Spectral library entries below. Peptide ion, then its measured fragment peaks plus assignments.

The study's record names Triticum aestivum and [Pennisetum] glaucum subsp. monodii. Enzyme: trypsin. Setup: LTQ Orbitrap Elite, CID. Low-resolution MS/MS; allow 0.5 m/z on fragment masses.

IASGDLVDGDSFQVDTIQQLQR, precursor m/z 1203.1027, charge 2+
(544.3, 18) "y4"|(655.4, 14)|(656.3, 25) "b7"|(672.4, 74) "y5"|
(673.5, 20) "y5 M+1"|(785.7, 12)|(827.8, 15)|(847.8, 13)|
(886.4, 58) "y7"|(887.7, 19)|(943.6, 12) "b10"|(959.1, 13)|
(986.5, 24)|(1001.5, 100) "y8"|(1002.9, 74)|(1072.7, 13)|
(1087.2, 12)|(1099.7, 16)|(1100.8, 48) "y9"|(1101.6, 27) "y9 M+1"|
(1102.5, 16)|(1103.6, 13)|(1120.2, 14)|(1121.6, 13)|
(1129.0, 19)|(1139.8, 16)|(1160.5, 61)|(1173.5, 15)|
(1208.2, 16)|(1213.4, 13)|(1220.6, 14)|(1228.7, 44) "y10"|
(1229.7, 27) "y10 M+1"|(1274.6, 22)|(1287.8, 14)|(1324.0, 12)|
(1335.3, 11)|(1340.8, 16)|(1341.7, 12)|(1375.8, 45) "y11"|
(1376.6, 52)|(1387.8, 13)|(1405.9, 14)|(1406.8, 13)|
(1446.1, 16)|(1462.7, 48) "y12"|(1463.7, 66)|(1464.9, 11)|
(1503.7, 12)|(1575.4, 21)|(1581.5, 11)|(1618.7, 16)|
(1634.6, 39) "y14"|(1636.2, 32)|(1717.4, 11)|(1732.7, 15) "y15-NH3"|
(1734.8, 18)|(1749.7, 36) "y15"|(1750.7, 41) "y15 M+1"|(1751.3, 17)|
(1752.0, 19)|(1861.9, 16) "b18"|(1972.4, 12)|(1990.7, 17)
Estimated probability: 99%

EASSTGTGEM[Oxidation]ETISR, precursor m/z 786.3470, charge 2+
(262.2, 20) "y2"|(373.2, 16)|(375.4, 16) "y3 or b4"|(396.4, 18)|
(422.4, 21)|(453.7, 16)|(462.4, 21)|(476.5, 32) "y4 or b5"|
(479.9, 33)|(481.2, 20)|(520.9, 31)|(522.4, 17)|
(528.5, 19)|(540.0, 21)|(556.7, 20)|(557.8, 57)|
(582.8, 17)|(590.4, 29)|(599.7, 30) "y11++"|(601.1, 29)|
(605.3, 19) "y5"|(616.5, 34) "b7-H2O"|(622.8, 18)|(625.1, 71)|
(633.9, 42)|(655.6, 23)|(668.5, 48)|(669.2, 44)|
(670.7, 22)|(671.7, 19)|(677.7, 19)|(686.7, 47) "y13++"|
(717.7, 18)|(727.6, 29)|(728.5, 42)|(731.2, 16)|
(732.5, 23)|(742.5, 35)|(743.6, 100)|(746.9, 37)|
(747.6, 28)|(750.0, 29)|(750.9, 31)|(751.6, 36)|
(752.4, 64) "y6"|(753.6, 17) "y6 M+1"|(756.0, 54)|(757.5, 46)|
(759.7, 66)|(831.3, 17)|(881.5, 19) "y7"|(938.7, 90) "y8"|
(939.7, 28) "y8 M+1"|(968.5, 21)|(1039.6, 45) "y9"|(1066.4, 16)|
(1078.7, 16) "b11-H2O or y10-H2O"|(1080.5, 17)|(1096.7, 66) "y10"|(1097.4, 27)|
(1197.8, 28) "y11"|(1198.8, 30)|(1248.8, 19)|(1285.0, 22) "y12"
Estimated probability: 99%